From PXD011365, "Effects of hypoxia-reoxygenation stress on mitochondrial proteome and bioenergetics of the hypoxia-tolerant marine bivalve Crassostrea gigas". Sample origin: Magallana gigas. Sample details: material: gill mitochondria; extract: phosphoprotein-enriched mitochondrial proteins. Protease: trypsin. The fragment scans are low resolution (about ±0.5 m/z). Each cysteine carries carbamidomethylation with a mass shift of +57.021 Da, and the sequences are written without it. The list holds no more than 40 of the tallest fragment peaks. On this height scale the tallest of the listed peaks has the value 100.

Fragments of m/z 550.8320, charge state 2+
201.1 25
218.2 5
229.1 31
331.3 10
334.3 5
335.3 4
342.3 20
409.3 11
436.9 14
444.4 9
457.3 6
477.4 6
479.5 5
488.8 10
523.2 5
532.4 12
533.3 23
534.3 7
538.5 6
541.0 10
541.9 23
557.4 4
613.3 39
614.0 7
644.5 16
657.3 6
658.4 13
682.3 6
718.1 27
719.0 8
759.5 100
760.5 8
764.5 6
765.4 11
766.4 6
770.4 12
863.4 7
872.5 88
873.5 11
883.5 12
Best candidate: DLIDSLLIAK, 0.99
PTMs: none
Elemental formula: C50H89N11O16
Precursor mass error: +0.5 ppm
Intensity explained: 63%
Bonds covered: 7 of 9
Observed mass: 1099.649 Da
Order taken from the database: D1-L2, A9-K10
Marked peaks: 201.1 = a2 or y2-NH3; 218.2 = y2; 229.1 = b2; 331.3 = y3; 342.3 = b3; 436.9 = y8^2+; 444.4 = y4; 457.3 = b4; 541.9 = precursor-H2O^2+; 557.4 = y5; 644.5 = y6; 657.3 = b6; 759.5 = y7; 760.5 = y7 iso1; 770.4 = b7; 872.5 = y8; 873.5 = y8 iso1; 883.5 = b8